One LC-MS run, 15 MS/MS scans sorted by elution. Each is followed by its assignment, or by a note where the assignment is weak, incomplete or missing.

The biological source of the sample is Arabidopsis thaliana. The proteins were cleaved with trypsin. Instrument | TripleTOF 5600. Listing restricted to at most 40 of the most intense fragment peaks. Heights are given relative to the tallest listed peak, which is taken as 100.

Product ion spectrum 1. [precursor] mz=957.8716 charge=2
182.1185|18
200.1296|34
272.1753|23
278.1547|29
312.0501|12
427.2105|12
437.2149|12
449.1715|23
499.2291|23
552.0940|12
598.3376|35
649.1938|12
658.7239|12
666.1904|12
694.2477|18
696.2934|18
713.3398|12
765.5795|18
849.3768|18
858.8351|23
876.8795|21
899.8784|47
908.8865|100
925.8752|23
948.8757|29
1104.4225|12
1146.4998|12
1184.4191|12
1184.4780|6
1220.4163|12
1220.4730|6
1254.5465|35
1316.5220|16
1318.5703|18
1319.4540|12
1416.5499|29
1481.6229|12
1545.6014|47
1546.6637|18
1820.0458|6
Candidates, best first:
* TPYHPMM(ox)DDDGSLS(ph)PR - tentative
* TPYHPM(ox)MDDDGSLS(ph)PR - speculative
The doubt is over which residue is modified.
Assignments for the leading candidate:
ion	m/z
y2	272.1753
b4	499.2291
y6-H3PO4	598.3376
y6	696.2934
y7-H3PO4	713.3398
y14^2	858.8351
precursor-H3PO4^2	908.8865
precursor-CH4SO^2	925.8752
precursor-H2O^2	948.8757
b9	1104.4225
y12-H3PO4	1318.5703
y11	1319.4540
y12	1416.5499
b14-H3PO4	1545.6014

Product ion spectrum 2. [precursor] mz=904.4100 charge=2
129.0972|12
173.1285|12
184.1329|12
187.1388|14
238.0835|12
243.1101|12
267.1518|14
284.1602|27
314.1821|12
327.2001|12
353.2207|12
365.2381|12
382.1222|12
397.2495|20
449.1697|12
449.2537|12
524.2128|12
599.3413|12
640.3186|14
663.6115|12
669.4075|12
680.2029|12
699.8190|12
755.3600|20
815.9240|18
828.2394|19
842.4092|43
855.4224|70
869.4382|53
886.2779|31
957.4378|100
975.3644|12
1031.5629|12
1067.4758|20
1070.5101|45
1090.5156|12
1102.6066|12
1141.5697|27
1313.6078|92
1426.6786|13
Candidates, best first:
* T(ph)VTIGDAIDGGEFSFAK - fair
* TVT(ph)IGDAIDGGEFSFAK - speculative
The doubt is over which residue is modified.
Assignments for the leading candidate:
ion	m/z
b3-H3PO4	284.1602
b3	382.1222
b4-H3PO4	397.2495
y5	599.3413
b7-H3PO4	640.3186
y15-H2O^2	755.3600
y8	842.4092
precursor-H3PO4^2	855.4224
y9	957.4378
y10	1070.5101
y11	1141.5697
y13	1313.6078
y14	1426.6786

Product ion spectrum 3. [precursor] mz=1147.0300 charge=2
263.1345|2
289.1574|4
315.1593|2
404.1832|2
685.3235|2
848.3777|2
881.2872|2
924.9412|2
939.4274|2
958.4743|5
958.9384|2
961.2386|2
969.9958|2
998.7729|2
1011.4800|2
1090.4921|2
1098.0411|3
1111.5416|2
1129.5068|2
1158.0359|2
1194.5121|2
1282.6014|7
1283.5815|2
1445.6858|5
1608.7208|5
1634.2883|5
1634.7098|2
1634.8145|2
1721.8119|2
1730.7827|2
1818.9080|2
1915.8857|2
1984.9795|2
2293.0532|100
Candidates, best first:
* IPS(ph)PPIYYPTEYQFIDNR - firm
Precursor mass error: -2.2 ppm
Assignments:
ion	m/z
y2	289.1574
y3	404.1832
b6	685.3235
b7	848.3777
y15^2	958.4743
b8	1011.4800
y17^2	1090.4921
precursor-H3PO4^2	1098.0411
b10-H3PO4	1111.5416
y10	1282.6014
y11	1445.6858
y12	1608.7208
y13	1721.8119
y14	1818.9080
y15	1915.8857
y16-H3PO4	1984.9795
precursor	2293.0532

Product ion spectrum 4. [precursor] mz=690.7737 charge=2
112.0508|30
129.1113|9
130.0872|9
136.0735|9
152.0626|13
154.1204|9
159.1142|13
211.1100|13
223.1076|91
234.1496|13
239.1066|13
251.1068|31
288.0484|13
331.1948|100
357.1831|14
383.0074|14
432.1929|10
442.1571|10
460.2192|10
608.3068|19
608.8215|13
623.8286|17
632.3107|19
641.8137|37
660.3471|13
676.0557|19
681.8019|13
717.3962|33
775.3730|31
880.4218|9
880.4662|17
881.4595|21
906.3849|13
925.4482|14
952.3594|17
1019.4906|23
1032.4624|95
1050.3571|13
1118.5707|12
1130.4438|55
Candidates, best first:
* SYGS(ph)MDSLEPSK - good
Precursor mass error: +0.9 ppm
Assignments:
ion	m/z
y1-NH3	130.0872
imm. Y	136.0735
a2	223.1076
y2	234.1496
b2	251.1068
y3	331.1948
y6	660.3471
y7	775.3730
b9-H3PO4	952.3594
y10-H3PO4	1032.4624
b9	1050.3571
y10	1130.4438

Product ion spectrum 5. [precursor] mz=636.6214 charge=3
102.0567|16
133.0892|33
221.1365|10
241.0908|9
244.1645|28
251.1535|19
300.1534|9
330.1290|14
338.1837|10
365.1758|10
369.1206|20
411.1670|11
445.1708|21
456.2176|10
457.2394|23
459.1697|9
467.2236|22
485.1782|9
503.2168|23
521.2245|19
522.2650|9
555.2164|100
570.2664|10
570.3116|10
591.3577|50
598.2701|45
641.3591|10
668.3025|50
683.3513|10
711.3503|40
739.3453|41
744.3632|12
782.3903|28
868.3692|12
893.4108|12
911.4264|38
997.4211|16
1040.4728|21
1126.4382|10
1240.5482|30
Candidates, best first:
* LHSEMIAEEEAIGSS(ph)PK - good
Precursor mass error: +2.1 ppm
Protein match: SH3 domain-containing protein 1 (SH3P1, Q9C865)
Species: Arabidopsis thaliana
Assignments:
ion	m/z
imm. E	102.0567
y4-NH3^2	241.0908
y2	244.1645
b2	251.1535
internal AEE	330.1290
b3	338.1837
y3	411.1670
b8^2	456.2176
y5-H3PO4	457.2394
internal AEEE	459.1697
b4	467.2236
internal HSEM	485.1782
y5	555.2164
a5	570.2664
y6-H3PO4	570.3116
b5	598.2701
y7-H3PO4	641.3591
y6	668.3025
a6	683.3513
b6	711.3503
y7	739.3453
b7	782.3903
y8	868.3692
b8-H2O	893.4108
b8	911.4264
y9	997.4211
b9	1040.4728
b11	1240.5482

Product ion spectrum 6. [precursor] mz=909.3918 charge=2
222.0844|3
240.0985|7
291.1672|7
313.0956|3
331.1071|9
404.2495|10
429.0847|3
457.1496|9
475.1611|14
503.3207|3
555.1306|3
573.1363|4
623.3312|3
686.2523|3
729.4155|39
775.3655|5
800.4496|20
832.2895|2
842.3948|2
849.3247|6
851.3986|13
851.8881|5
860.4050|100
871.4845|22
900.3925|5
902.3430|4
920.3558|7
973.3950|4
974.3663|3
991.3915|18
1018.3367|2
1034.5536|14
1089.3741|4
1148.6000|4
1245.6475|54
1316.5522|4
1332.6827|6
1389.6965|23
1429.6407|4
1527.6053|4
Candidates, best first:
* T(ph)SC(cam)GSPNYAAPEVISGK - fair
* TS(ph)C(cam)GSPNYAAPEVISGK - speculative
The doubt is over which residue is modified.
Assignments for the leading candidate:
ion	m/z
y3	291.1672
b3-H3PO4	331.1071
y4	404.2495
b3	429.0847
b5-H3PO4	475.1611
y5	503.3207
b5-H2O	555.1306
b5	573.1363
y12^2	623.3312
b7-H3PO4	686.2523
y7	729.4155
y15^2	775.3655
y8	800.4496
b8-H3PO4	849.3247
precursor-H3PO4^2	860.4050
y9	871.4845
precursor-H2O^2	900.3925
b9-H3PO4	920.3558
b10-H3PO4	991.3915
b9	1018.3367
y10	1034.5536
b10	1089.3741
y11	1148.6000
y12	1245.6475
b13-H3PO4	1316.5522
y13	1332.6827
y14	1389.6965
b14-H3PO4	1429.6407
b14	1527.6053

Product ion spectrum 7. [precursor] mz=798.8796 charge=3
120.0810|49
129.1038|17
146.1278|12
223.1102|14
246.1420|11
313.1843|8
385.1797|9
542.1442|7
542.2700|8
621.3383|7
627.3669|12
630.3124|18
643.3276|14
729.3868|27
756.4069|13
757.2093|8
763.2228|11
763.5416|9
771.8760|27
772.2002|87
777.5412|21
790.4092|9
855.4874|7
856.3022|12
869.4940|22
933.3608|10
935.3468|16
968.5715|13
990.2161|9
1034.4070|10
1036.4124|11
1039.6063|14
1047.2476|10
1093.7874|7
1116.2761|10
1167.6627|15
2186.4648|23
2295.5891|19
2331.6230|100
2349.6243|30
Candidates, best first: no confident match

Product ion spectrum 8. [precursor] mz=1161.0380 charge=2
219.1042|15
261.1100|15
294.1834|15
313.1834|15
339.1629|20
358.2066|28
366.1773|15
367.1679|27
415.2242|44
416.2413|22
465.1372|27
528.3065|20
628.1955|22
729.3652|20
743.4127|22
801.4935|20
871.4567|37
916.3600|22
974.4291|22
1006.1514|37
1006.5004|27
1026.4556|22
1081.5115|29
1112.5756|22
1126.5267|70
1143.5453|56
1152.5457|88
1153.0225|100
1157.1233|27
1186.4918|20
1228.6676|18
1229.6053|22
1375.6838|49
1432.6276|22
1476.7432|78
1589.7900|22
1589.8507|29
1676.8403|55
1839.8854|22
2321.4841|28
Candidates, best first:
* QSS(ph)VYSLTFDELQNTLGGPGK - tentative
* QS(ph)SVYSLTFDELQNTLGGPGK - tentative
The doubt is over which residue is modified.
Assignments for the leading candidate:
ion	m/z
y4	358.2066
y5	415.2242
b4-NH3	465.1372
y6	528.3065
b5-NH3	628.1955
y8	743.4127
y9	871.4567
precursor-NH3^2	1152.5457
y13	1375.6838
b12-H2O	1432.6276
y14	1476.7432
y15	1589.7900
y16	1676.8403
y17	1839.8854

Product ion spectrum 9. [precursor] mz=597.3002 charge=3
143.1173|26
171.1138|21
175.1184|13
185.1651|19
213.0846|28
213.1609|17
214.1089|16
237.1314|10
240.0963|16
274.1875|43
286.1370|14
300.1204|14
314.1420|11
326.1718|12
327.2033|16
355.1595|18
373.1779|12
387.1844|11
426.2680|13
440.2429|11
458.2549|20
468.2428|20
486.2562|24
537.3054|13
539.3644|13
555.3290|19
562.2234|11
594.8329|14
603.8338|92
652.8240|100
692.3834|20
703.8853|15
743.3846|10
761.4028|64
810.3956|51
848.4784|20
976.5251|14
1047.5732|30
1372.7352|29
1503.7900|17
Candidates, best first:
* AVDSLPLPRPSS(ph)SEVR - speculative
* AVDSLPLPRPS(ph)SSEVR - speculative
* AVDSLPLPRPSSS(ph)EVR - speculative
The doubt is over which residue is modified.
Assignments for the leading candidate:
ion	m/z
a2	143.1173
b2	171.1138
y1	175.1184
y2	274.1875
b3	286.1370
b4-H2O	355.1595
b4	373.1779
a5	458.2549
b5-H2O	468.2428
b5	486.2562
y11-H3PO4^2	603.8338
y11^2	652.8240
y13-H3PO4^2	703.8853
y14-H3PO4^2	761.4028
y14^2	810.3956
Probably mixed in: VLVNIEQQSPDIAQGVHGHLTK [z=4] - b2 213.1609, b4 426.2680, b5 539.3644, y5 555.3290, y6 692.3834, y8 848.4784, y9 976.5251, y10 1047.5732, y13 1372.7352

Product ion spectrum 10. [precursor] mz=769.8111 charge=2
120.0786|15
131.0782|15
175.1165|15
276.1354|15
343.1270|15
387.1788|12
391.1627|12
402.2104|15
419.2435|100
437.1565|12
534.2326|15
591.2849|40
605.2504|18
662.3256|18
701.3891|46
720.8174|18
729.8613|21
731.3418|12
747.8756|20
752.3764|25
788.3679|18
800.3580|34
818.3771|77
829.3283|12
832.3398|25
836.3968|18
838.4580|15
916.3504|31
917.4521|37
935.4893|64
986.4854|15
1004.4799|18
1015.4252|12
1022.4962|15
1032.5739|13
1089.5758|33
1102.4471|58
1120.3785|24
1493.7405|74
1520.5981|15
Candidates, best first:
* ASDYSVSS(ph)AGDPFR - firm
Precursor mass error: -0.6 ppm
Assignments:
ion	m/z
imm. F	120.0786
a2	131.0782
y1	175.1165
y3-NH3	402.2104
y3	419.2435
b4	437.1565
y5	591.2849
b6-H2O	605.2504
y6	662.3256
precursor-H3PO4^2	720.8174
y7-H3PO4	731.3418
y8-H3PO4	818.3771
y7	829.3283
y8	916.3504
y9-H3PO4	917.4521
y10-H3PO4	1004.4799
y9	1015.4252
y10	1102.4471
b11	1120.3785

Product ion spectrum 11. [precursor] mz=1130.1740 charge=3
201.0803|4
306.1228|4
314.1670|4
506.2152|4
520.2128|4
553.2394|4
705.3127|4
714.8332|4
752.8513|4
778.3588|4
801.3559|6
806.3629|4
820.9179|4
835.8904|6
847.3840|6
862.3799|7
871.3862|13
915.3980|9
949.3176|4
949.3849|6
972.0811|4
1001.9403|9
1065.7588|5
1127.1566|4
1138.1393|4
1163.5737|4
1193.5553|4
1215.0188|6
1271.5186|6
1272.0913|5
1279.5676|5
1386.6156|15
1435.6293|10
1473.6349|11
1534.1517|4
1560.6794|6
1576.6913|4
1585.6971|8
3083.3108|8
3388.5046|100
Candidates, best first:
* HESKPSDETSESLQDASSSPEEALNNVDVSEA - good
Precursor mass error: +8.6 ppm
Assignments:
ion	m/z
y2-H2O	201.0803
y3	306.1228
internal EAL	314.1670
b9^2	506.2152
y5	520.2128
b13-H2O^2	705.3127
b14^2	778.3588
b15^2	835.8904
y8	847.3840
b16-H2O^2	862.3799
b16^2	871.3862
b18-H2O^2	949.3849
b19^2	1001.9403
b23^2	1215.0188
b24^2	1271.5186
y13	1386.6156
y14	1473.6349
y15	1560.6794
b30-H2O^2	1576.6913
b30^2	1585.6971
b29	3083.3108

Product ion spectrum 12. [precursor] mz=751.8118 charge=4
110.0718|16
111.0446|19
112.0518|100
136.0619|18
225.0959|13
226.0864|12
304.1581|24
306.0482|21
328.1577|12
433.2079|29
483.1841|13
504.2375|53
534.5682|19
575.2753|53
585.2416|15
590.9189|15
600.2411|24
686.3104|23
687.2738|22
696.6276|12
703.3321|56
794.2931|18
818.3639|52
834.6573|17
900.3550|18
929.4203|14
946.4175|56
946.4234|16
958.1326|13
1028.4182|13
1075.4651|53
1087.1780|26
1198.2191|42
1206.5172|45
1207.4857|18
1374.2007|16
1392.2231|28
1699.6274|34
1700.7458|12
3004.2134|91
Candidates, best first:
* HSEENQS(ph)PHHHANNVMEQDQAAEER - good
Precursor mass error: +7.6 ppm
Assignments:
ion	m/z
imm. H	110.0718
b2	225.0959
y2	304.1581
internal NNV	328.1577
y3	433.2079
b4	483.1841
y4	504.2375
y5	575.2753
b15^3	600.2411
y6-NH3	686.3104
b12-H3PO4^2	687.2738
y6	703.3321
b7-H3PO4	794.2931
y7	818.3639
y8-NH3	929.4203
y8	946.4234
b9-H3PO4	1028.4182
y9	1075.4651
y10	1206.5172
b14	1699.6274
b15-H3PO4	1700.7458
precursor	3004.2134

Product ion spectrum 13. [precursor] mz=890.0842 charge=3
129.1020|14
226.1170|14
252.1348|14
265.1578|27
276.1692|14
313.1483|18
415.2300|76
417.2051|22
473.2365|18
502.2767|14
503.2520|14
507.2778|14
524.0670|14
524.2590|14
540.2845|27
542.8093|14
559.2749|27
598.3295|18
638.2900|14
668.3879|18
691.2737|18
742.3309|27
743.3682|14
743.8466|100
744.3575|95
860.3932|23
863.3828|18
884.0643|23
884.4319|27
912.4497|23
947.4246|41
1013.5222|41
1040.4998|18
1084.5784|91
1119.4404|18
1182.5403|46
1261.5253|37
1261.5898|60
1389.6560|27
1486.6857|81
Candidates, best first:
* S(ph)LSFKPATQAAPQSNLSDWGSPNGK - tentative
* SLS(ph)FKPATQAAPQSNLSDWGSPNGK - speculative
* SLSFKPAT(ph)QAAPQSNLSDWGSPNGK - speculative
The doubt is over which residue is modified.
Assignments for the leading candidate:
ion	m/z
y1-H2O	129.1020
internal PQ	226.1170
internal FK	276.1692
b5-H2O^2	313.1483
y4	415.2300
b4-H3PO4	417.2051
y5	502.2767
b10-H3PO4^2	507.2778
internal PQSNL	540.2845
b11-H3PO4^2	542.8093
y6	559.2749
y14^2	743.8466
y14^2 M+1	744.3575
y8	860.3932
precursor-H2O^3	884.0643
precursor-NH3^3	884.4319
b8	912.4497
y9	947.4246
y20^2	1013.5222
b9	1040.4998
b11-H3PO4	1084.5784
b11	1182.5403
y12	1261.5898
y13	1389.6560
y14	1486.6857

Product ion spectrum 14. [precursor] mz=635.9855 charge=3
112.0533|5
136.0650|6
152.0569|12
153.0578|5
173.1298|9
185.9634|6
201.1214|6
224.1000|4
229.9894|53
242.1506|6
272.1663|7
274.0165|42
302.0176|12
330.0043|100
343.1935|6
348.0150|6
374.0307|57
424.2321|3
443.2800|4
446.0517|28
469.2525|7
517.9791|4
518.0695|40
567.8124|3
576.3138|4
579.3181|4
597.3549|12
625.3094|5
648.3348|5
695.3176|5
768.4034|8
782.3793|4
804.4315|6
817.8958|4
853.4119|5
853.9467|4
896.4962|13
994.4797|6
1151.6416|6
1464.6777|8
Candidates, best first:
* TVAAVAGSPGTPTTPGS(ph)ARK - good
* TVAAVAGSPGTPTT(ph)PGSARK - speculative
The doubt is over which residue is modified.
Precursor mass error: -0.5 ppm
Assignments for the leading candidate:
ion	m/z
a2	173.1298
b2	201.1214
internal VAA	242.1506
b3	272.1663
b4	343.1935
y4-H3PO4	443.2800
y12-H3PO4^2	576.3138
y6-H3PO4	597.3549
y12^2	625.3094
y14-H3PO4^2	648.3348
y6	695.3176
y16^2	782.3793
y18-H3PO4^2	804.4315
y17^2	817.8958
y18^2	853.4119
y19-H3PO4^2	853.9467
y9-H3PO4	896.4962
y9	994.4797
y12-H3PO4	1151.6416
y15	1464.6777

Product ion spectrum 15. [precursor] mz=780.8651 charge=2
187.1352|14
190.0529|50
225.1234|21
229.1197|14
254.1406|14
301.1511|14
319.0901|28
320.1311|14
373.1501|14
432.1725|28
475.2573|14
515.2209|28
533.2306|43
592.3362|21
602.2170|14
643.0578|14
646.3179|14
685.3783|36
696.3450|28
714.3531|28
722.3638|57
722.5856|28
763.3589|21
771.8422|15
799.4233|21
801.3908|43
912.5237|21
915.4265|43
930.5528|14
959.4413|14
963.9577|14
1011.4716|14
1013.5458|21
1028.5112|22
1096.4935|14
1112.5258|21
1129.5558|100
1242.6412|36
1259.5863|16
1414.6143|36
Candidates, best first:
* (ac)-M(ox)ELTLNSSSS(ph)LIK - tentative
* (ac)-M(ox)ELTLNSSS(ph)SLIK - speculative
* (ac)-M(ox)ELTLNSS(ph)SSLIK - speculative
The doubt is over which residue is modified.
Assignments for the leading candidate:
ion	m/z
b1	190.0529
b2	319.0901
b3	432.1725
b4-H2O	515.2209
b4	533.2306
b5	646.3179
y6-H2O	696.3450
y6	714.3531
precursor-H2O^2	771.8422
y7	801.3908
y8	915.4265
y9-H3PO4	930.5528
y9-NH3	1011.4716
y9	1028.5112
y10-NH3	1112.5258
y10	1129.5558
y11	1242.6412
b12	1414.6143